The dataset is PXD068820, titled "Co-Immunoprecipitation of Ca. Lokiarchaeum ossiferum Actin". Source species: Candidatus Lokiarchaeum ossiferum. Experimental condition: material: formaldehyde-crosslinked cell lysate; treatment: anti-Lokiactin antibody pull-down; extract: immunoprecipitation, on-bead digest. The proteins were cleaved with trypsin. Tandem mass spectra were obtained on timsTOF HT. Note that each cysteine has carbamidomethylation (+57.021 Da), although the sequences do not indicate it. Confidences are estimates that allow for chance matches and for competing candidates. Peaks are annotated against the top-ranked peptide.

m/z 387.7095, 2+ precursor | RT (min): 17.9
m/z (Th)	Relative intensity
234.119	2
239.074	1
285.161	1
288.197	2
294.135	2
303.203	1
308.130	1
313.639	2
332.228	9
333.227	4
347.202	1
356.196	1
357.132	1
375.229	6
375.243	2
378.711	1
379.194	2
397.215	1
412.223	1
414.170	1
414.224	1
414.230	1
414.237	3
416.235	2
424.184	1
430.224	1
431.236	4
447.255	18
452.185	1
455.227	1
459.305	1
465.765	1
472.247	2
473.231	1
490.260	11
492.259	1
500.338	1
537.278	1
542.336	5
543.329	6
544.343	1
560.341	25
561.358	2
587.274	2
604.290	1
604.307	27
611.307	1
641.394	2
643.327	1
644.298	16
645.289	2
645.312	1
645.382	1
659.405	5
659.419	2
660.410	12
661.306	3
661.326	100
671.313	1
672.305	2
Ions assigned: {"285.16": "b3", "375.23": "y3", "378.71": "p-H2O++", "379.19": "p-NH3++", "472.25": "y4-H2O", "473.23": "y4-NH3", "490.26": "y4", "587.27": "y5-NH3", "604.31": "y5", "643.33": "y6-H2O", "644.30": "y6-NH3", "661.33": "y6"}
Sequence: LGNDSIR (highly likely, 95%)
Modified residues: none
Elemental formula: C31H55N11O12
Precursor mass error: +1.7 ppm
Share of listed intensity explained: 54%